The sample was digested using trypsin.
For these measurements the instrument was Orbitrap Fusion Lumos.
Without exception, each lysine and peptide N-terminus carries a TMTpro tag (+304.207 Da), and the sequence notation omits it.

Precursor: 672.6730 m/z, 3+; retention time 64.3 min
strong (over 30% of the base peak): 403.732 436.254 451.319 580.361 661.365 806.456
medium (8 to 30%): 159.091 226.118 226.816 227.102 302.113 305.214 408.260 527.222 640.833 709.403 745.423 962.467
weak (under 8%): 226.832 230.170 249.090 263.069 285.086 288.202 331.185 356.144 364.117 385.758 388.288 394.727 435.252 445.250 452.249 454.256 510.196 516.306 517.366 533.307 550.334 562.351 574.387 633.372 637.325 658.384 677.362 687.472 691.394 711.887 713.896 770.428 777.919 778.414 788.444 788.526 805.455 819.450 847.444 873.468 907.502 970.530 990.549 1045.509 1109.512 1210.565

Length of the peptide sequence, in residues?
A total of 11 residues.

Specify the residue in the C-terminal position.
Lysine, written K.

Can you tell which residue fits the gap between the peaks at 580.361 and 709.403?
The observed gap, 129.042, agrees with the residue mass of glutamate (E), 129.043.

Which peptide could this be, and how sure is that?
1) MPQWDM[Oxidation]TPEEK: 0.99

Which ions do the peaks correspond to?
436.254 b1
806.456 y4
661.365 b3
580.361 y2
451.319 y1
403.732 y4(2+)
709.403 y3
962.467 b5
159.091 imm(W)
227.102 internal-PE
527.222 internal-PQWD
408.260 a1
305.214 intact tag
226.118 internal-PQ
302.113 internal-WD
907.502 y5
633.372 a3
847.444 b4
394.727 y4-18(2+)
691.394 y3-18
819.450 a4
562.351 y2-18
249.090 internal-M[Oxidation]T
263.069 internal-DM[Oxidation]
445.250 y5-18(2+)
454.256 y5(2+)
533.307 b2
1109.512 b6
364.117 internal-DM[Oxidation]T
356.144 internal-PEE
1045.509 b6-64
788.444 y4-18

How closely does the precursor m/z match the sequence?
Since the calculated m/z is 672.6736, the error works out to -0.9 ppm.

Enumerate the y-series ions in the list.
y1, y2, y3, y4 and y5.

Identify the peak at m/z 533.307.
At m/z 533.307: b2, corresponding to the first 2 residues (MP), charge 1+.

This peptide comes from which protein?
Probable lipoprotein (lemA, Q6MNN7), residues 175 to 185.